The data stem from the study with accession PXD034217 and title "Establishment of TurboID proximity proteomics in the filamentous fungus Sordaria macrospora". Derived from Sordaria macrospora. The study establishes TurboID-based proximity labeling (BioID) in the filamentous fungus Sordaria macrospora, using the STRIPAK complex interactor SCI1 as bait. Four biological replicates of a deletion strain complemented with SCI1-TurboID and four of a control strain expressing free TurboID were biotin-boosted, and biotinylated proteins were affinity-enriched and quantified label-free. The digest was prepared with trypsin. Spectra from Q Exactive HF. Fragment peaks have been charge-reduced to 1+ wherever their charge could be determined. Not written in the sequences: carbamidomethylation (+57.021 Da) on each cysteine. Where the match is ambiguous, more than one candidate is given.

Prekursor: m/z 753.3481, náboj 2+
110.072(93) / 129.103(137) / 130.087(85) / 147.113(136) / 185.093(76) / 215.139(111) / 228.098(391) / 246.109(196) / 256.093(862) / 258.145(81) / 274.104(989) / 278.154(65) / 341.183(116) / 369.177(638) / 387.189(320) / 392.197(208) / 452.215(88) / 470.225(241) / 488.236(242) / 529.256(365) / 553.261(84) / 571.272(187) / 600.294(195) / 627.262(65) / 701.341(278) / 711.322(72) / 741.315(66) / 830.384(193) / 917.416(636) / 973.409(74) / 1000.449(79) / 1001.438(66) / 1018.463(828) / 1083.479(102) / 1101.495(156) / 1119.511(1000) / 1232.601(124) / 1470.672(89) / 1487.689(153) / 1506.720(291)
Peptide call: [Formyl]-SGTLTTSETAHNMK (confidence 0.85)
Molecular formula: C60H100N18O25S | Backbone bonds with an ion: 11 of 13 | Taxon: Sordaria macrospora | Precursor neutral mass: 1504.682 Da | Residues whose order the peaks leave open: S1-T3
Peak assignments:
m/z 1119.511: y10
m/z 274.104: b3
m/z 256.093: b3-H2O
m/z 1018.463: y9
m/z 369.177: b4-H2O
m/z 917.416: y8
m/z 529.256: y4
m/z 387.189: b4
m/z 701.341: y6
m/z 488.236: b5
m/z 470.225: b5-H2O
m/z 392.197: y3
m/z 246.109: a3
m/z 600.294: y5
m/z 830.384: y7
m/z 571.272: b6-H2O
m/z 1101.495: y10-H2O
m/z 129.103: y1-H2O
m/z 147.113: y1
m/z 1232.601: y11
m/z 215.139: internal-TL
m/z 110.072: immonium H
m/z 130.087: y1-NH3
m/z 1000.449: y9-H2O
m/z 1001.438: y9-NH3
m/z 278.154: y2